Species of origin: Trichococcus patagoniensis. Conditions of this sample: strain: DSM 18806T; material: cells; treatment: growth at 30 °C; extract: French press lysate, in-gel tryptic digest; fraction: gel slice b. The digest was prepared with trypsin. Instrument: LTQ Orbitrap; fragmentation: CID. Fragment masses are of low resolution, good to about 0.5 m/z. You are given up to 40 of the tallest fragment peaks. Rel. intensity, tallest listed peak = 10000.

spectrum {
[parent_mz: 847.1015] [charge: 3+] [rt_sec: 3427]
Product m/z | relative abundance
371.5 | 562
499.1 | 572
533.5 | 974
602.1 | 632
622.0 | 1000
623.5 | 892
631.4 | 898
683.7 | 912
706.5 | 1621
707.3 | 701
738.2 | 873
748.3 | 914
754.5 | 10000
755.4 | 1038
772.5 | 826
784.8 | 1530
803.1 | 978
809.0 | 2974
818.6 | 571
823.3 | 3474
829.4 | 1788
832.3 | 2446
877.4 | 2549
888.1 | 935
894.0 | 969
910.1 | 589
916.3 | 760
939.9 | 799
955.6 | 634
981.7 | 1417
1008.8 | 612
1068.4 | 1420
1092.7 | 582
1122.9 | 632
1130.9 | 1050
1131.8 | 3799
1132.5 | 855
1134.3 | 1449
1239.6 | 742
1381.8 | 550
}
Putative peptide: INTTFFGIEPDQFLMPEIIEGK [about even]
Measured neutral mass: 2538.283 Da
Annotation:
- b6-H2O, 706.5
- y14++, 823.3
- b8-NH3, 877.4
- y8, 916.3
- a10, 1092.7